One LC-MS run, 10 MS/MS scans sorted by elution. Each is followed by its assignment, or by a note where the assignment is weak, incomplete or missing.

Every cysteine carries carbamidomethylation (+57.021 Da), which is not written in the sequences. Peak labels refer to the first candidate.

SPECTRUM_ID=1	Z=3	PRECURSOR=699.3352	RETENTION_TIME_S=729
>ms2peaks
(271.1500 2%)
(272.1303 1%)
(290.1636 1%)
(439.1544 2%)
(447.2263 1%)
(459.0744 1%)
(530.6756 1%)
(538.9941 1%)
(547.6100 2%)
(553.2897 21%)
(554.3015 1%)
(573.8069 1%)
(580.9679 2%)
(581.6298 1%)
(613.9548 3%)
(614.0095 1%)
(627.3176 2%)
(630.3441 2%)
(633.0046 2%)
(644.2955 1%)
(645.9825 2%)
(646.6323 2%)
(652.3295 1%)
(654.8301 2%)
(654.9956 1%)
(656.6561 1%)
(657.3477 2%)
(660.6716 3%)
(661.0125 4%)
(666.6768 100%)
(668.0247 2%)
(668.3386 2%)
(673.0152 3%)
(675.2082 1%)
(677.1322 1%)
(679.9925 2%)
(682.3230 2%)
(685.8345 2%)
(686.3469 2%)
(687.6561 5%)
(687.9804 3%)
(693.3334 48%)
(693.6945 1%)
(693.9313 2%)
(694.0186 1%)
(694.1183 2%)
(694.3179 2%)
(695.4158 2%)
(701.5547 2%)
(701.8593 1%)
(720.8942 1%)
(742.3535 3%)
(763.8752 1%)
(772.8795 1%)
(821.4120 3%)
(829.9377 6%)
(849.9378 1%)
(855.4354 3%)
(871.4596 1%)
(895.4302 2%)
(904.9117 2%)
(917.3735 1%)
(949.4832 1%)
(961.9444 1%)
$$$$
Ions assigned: y5 = 644.2955, y14 3+ = 553.2897, b3 +EKT(ph) = 439.1544, y2-H2O = 271.1500, y2-NH3 = 272.1303, b15-H3PO4 2+ = 855.4354, b15-H2O 2+ = 895.4302, p-H3PO4 3+ = 666.6768, p-H2O 3+ = 693.3334
Rank 1: EKT(ph)PPRPQGQRPEPENR - tentative

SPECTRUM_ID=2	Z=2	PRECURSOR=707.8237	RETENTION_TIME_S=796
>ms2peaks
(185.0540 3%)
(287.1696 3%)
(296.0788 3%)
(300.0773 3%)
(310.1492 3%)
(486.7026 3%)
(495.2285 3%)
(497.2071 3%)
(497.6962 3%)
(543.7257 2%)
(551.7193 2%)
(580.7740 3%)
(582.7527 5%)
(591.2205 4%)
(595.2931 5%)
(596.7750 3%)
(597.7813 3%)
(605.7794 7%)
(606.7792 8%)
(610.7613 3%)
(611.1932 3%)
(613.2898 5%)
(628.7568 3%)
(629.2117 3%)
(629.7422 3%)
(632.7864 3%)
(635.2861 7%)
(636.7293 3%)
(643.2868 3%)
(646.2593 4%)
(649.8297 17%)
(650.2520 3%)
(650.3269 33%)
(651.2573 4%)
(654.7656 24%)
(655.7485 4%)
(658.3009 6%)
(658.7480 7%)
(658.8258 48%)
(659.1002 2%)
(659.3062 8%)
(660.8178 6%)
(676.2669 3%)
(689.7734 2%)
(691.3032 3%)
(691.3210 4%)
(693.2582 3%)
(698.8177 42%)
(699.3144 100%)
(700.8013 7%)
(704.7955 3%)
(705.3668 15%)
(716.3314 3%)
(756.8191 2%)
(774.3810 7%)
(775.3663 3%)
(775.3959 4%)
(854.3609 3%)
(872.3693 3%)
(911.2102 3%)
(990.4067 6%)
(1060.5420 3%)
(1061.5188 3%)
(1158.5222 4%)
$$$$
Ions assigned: y6 = 705.3668, y7 +S(ph) = 872.3693, y10 +ASK = 1158.5222, y7-H3PO4 = 774.3810, y7-H2O = 854.3609, y10-H3PO4 = 1060.5420, y11-NH3 2+ = 635.2861, b3-H2O = 310.1492, b6-NH3 = 693.2582, p-H3PO4 2+ = 658.8258, p-H2O 2+ = 698.8177, p-NH3 2+ = 699.3144, ASK internal = 287.1696
Rank 1: QQASKS(ph)PYNGVR - fairly confident

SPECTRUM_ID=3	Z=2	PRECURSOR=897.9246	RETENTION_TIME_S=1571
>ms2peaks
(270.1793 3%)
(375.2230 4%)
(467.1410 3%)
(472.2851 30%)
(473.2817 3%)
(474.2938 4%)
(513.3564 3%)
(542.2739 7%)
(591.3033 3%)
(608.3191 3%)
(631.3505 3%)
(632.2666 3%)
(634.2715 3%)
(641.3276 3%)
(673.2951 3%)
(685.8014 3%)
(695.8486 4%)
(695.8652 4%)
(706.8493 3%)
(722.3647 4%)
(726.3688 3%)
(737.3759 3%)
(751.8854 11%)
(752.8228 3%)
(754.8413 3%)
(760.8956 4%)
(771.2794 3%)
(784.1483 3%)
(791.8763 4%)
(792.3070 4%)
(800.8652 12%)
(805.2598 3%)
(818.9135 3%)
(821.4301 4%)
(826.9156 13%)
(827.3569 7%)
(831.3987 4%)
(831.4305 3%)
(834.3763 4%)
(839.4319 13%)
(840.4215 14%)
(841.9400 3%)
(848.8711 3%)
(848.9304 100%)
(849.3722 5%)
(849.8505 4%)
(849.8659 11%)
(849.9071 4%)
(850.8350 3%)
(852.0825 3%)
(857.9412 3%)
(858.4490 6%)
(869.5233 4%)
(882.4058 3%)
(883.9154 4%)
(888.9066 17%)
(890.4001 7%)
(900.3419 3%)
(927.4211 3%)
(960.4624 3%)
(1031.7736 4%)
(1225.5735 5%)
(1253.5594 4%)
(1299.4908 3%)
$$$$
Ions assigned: y4 = 472.2851, y7 +STS(ph) = 827.3569, y11 = 1253.5594, b4 = 542.2739, b7 +PSI = 839.4319, y13-H3PO4 2+ = 706.8493, b7-H2O = 821.4301, b11-H3PO4 = 1225.5735, p-H3PO4 2+ = 848.9304, p-H2O 2+ = 888.9066
Rank 1: RQEQPSIESTS(ph)PISR - leaning; alternatively RQEQPSIES(ph)TSPISR - doubtful
Same sequence; the site is what is uncertain.

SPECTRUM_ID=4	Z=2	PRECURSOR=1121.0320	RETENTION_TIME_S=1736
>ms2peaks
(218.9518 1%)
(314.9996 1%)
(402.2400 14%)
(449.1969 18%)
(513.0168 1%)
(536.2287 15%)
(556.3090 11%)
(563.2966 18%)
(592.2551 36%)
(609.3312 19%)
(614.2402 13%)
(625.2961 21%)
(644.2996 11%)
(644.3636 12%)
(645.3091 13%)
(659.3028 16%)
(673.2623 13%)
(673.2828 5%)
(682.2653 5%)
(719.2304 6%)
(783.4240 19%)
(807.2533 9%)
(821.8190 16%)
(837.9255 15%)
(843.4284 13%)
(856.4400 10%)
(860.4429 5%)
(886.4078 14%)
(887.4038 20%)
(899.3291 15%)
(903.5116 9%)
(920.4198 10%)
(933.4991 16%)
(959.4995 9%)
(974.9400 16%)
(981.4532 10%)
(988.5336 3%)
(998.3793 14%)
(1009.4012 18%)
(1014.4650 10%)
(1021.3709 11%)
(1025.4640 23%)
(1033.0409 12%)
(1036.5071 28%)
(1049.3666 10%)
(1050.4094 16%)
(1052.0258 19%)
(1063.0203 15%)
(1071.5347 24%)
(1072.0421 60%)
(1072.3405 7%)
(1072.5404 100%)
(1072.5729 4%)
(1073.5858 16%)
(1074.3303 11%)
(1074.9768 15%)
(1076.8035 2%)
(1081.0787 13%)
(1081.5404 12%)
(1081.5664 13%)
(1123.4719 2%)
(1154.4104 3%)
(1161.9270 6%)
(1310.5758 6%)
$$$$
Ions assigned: y3 +VQR = 402.2400, y5 +LE = 644.3636, y7 +TD = 860.4429, y9 +PD = 1072.5404, y11 +GT(ph) = 1310.5758, y15 2+ = 886.4078, b10 = 988.5336, b17 2+ = 920.4198, y7-NH3 = 843.4284, b12-NH3 2+ = 625.2961, b19-NH3 2+ = 1025.4640, p-H3PO4 2+ = 1072.0421
Rank 1: VEVAAPAHRGT(ph)PDTDLEVQR - fairly confident

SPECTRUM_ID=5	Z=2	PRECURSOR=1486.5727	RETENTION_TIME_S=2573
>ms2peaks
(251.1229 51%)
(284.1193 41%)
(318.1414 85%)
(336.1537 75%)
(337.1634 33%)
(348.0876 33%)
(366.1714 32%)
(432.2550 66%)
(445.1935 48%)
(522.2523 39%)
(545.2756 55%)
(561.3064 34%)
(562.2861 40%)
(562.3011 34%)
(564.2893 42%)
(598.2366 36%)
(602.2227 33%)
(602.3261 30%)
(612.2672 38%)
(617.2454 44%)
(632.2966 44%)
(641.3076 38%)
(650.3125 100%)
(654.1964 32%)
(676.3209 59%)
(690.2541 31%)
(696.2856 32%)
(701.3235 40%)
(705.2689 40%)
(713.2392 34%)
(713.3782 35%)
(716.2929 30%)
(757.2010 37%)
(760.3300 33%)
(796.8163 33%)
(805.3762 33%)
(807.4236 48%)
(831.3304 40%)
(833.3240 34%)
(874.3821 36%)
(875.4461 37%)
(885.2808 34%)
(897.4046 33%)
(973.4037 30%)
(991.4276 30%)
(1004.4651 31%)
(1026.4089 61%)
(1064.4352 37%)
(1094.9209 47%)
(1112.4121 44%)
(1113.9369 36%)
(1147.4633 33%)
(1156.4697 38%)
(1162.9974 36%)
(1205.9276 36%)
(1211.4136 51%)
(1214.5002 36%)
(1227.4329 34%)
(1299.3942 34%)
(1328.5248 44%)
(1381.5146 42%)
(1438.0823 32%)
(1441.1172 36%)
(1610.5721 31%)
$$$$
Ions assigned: y4 = 432.2550, y5 +E = 561.3064, y6 +D = 676.3209, y7 +E = 805.3762, y14 = 1610.5721, b3 +STF = 336.1537, b6 +VQS = 650.3125, b10 = 1004.4651, y8-H3PO4 = 874.3821, y10-H2O = 1112.4121, y22-H3PO4 2+ = 1156.4697, b3-H2O = 318.1414, b5-H2O = 545.2756, b6-H2O = 632.2966, b11-NH3 = 1147.4633
Rank 1: STFVQSPADACTPPDTS(ph)SAS(ph)EDEGSLR - doubtful; alternatively STFVQSPADACTPPDTSS(ph)AS(ph)EDEGSLR - doubtful; alternatively STFVQSPADACTPPDT(ph)SSAS(ph)EDEGSLR - doubtful; alternatively STFVQSPADACT(ph)PPDTSSAS(ph)EDEGSLR - doubtful
Same sequence; the site is what is uncertain.

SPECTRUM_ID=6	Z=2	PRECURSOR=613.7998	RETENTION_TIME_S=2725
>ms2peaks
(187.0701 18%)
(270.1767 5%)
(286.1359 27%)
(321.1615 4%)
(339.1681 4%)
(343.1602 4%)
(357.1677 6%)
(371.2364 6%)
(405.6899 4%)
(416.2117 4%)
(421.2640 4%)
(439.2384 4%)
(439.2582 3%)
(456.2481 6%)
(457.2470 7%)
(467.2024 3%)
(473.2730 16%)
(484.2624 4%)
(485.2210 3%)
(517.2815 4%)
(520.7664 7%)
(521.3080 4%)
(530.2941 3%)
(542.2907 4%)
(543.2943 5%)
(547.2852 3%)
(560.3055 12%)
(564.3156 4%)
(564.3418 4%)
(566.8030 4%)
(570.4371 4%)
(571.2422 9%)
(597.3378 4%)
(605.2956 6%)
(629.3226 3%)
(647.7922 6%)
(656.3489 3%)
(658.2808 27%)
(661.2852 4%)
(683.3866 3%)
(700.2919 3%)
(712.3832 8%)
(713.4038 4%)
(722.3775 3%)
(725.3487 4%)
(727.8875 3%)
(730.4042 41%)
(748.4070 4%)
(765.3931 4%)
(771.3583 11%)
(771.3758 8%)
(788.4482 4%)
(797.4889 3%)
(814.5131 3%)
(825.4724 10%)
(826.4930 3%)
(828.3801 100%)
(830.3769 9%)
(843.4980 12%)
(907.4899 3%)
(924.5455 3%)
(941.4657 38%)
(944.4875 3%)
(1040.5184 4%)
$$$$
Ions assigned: y5 = 571.2422, y6 +S = 658.2808, y7 +L = 771.3583, y8 +G = 828.3801, y9 +L = 941.4657, y10 +V = 1040.5184, y10 2+ = 520.7664, b2 +GE = 187.0701, b3 +V = 286.1359, b5 +LG = 456.2481, b7 +LS = 656.3489, y5-H3PO4 = 473.2730, y6-H3PO4 = 560.3055, y8-H3PO4 = 730.4042, y8-H2O 2+ = 405.6899, y9-H3PO4 = 843.4980, p-NH3 2+ = 605.2956, VLG internal = 270.1767
Rank 1: GEVLGLSS(ph)SLGK - tentative; alternatively GEVLGLSSS(ph)LGK - tentative
Same sequence; the site is what is uncertain.

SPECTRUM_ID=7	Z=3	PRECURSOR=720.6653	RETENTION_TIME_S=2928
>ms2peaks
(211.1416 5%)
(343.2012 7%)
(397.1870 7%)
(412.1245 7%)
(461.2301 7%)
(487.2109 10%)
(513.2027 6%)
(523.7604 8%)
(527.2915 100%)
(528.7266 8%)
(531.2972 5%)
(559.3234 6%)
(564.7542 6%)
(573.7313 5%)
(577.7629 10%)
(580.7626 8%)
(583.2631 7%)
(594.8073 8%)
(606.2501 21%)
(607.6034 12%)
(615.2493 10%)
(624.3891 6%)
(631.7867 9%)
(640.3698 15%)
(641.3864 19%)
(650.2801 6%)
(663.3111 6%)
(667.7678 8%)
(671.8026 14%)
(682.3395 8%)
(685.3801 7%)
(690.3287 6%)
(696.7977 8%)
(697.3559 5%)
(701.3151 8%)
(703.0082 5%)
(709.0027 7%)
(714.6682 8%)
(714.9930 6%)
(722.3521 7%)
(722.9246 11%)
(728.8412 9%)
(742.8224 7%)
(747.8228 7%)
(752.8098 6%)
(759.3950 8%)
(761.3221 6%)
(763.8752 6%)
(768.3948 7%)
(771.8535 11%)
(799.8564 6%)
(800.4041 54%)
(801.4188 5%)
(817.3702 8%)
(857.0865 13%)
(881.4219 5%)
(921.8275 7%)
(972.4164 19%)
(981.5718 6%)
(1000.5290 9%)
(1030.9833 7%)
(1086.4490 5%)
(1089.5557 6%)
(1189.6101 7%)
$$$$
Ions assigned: y5 = 527.2915, y6 +I = 640.3698, y7 +C = 800.4041, y9 +SL = 1000.5290, y11 2+ +TS = 594.8073, y16 2+ = 881.4219, y19 2+ +DSP = 1030.9833, b9 = 972.4164, b11 2+ +TS = 580.7626, b15 2+ = 817.3702, b13-H2O 2+ = 671.8026, b15-H3PO4 2+ = 768.3948, p-H2O 3+ = 714.6682, p-NH3 3+ = 714.9930
Rank 1: VDSPS(ph)HGLVTSSLCIPSPAR - tentative; alternatively VDS(ph)PSHGLVTSSLCIPSPAR - doubtful
Same sequence; the site is what is uncertain.

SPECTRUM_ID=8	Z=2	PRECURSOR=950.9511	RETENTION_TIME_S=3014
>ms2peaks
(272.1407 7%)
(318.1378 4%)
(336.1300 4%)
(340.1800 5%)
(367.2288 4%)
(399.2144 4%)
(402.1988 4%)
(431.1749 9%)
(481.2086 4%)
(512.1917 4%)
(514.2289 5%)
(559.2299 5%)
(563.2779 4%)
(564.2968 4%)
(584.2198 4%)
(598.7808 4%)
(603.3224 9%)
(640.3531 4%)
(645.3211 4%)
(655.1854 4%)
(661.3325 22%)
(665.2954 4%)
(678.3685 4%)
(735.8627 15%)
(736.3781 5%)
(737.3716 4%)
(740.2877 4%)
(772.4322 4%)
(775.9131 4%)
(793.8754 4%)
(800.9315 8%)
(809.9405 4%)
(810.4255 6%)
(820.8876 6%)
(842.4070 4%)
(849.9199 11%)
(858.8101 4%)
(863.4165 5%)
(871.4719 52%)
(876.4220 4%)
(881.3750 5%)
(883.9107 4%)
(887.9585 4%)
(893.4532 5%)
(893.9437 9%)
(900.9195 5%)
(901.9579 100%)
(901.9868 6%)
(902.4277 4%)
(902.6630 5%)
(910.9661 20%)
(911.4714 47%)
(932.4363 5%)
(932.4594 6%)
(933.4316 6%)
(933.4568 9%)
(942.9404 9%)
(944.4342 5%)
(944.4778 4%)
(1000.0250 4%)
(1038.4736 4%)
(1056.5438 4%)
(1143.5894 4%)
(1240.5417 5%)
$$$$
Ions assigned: y4 = 564.2968, y5 +P = 661.3325, y7 +PL = 871.4719, y8 +S(ph) = 1038.4736, y11 2+ +YIR = 735.8627, y13 2+ +LD = 849.9199, b4 = 431.1749, b7 +YIR = 863.4165, b10 +S(ph)PL = 1240.5417, y10-H2O 2+ = 645.3211, y13-H3PO4 2+ = 800.9315, b8-H3PO4 = 932.4363, p-H3PO4 2+ = 901.9579
Rank 1: SDLDYIRS(ph)PLPFQNR - fairly confident

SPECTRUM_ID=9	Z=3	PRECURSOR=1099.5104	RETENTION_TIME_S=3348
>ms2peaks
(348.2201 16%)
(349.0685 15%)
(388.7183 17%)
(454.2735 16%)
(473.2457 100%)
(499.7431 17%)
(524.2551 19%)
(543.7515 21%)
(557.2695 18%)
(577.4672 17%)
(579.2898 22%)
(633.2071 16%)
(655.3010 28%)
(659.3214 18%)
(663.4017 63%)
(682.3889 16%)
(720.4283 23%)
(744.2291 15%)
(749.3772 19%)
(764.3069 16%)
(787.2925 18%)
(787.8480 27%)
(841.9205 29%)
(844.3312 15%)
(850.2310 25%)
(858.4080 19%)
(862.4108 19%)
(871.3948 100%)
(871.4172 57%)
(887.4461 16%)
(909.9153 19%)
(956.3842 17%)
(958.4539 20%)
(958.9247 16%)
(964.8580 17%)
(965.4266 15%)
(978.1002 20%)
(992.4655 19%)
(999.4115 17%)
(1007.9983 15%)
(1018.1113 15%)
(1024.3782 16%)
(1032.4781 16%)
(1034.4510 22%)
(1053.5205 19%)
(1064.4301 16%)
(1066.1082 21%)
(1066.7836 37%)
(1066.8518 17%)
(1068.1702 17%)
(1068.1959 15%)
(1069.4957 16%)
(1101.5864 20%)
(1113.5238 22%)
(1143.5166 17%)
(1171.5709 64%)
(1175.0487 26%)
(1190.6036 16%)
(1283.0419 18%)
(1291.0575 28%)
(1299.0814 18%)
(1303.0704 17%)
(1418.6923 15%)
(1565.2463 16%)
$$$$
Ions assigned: y5 = 473.2457, y6 +W = 659.3214, y8 +PD = 871.3948, y10 2+ +SQ = 543.7515, y11 +G = 1143.5166, b6 = 663.4017, b7 +G = 720.4283, p-H3PO4 3+ = 1066.8518
Rank 1: ILPPLEGPPAQAS(ph)PSSTMLGEGSQPDWPGGSR - tentative; alternatively ILPPLEGPPAQASPS(ph)STMLGEGSQPDWPGGSR - doubtful; alternatively ILPPLEGPPAQASPSST(ph)MLGEGSQPDWPGGSR - doubtful; alternatively ILPPLEGPPAQASPSS(ph)TMLGEGSQPDWPGGSR - doubtful
Same sequence; the site is what is uncertain.

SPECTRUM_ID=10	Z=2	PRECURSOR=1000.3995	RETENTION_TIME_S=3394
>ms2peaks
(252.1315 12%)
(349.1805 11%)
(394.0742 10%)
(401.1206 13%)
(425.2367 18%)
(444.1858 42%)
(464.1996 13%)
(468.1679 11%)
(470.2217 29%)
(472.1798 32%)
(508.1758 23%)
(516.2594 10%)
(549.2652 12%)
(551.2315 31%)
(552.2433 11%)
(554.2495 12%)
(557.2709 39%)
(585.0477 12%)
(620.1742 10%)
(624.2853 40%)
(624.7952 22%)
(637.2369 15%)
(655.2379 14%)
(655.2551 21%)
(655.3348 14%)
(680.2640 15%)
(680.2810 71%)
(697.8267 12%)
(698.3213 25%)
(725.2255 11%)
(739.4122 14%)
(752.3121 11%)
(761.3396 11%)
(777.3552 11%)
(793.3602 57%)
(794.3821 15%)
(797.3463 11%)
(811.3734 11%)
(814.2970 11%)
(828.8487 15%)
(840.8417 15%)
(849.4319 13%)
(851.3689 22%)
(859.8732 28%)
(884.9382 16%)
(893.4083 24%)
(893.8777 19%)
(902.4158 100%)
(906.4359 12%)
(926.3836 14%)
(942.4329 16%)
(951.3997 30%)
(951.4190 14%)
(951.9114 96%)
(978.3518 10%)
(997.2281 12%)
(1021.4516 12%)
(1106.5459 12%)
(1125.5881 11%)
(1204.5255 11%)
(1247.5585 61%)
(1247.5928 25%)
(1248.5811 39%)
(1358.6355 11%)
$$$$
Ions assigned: y3 +SSR = 349.1805, y4 +D = 464.1996, y5 +S = 551.2315, y6 +E = 680.2810, y7 +L = 793.3602, y8 +L = 906.4359, y9 +D = 1021.4516, y11 +PE = 1247.5585, y11 2+ = 624.2853, y12 2+ +F = 697.8267, y15-H3PO4 2+ = 811.3734, b5-H3PO4 = 508.1758, b6-H3PO4 = 655.2551, b7-H3PO4 = 752.3121, p-H3PO4 2+ = 951.4190
Rank 1: LS(ph)TGS(ph)FPEDLLESDSSR - leaning; alternatively LS(ph)T(ph)GSFPEDLLESDSSR - doubtful; alternatively LST(ph)GS(ph)FPEDLLESDSSR - doubtful
Same sequence; the site is what is uncertain.

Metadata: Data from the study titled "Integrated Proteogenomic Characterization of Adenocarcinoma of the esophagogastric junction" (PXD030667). This sample is of Homo sapiens origin. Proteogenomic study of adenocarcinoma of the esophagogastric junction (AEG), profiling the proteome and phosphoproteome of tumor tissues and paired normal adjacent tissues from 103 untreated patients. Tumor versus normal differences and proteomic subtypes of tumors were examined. Proteins were cut into peptides with trypsin. Measured on autoflex.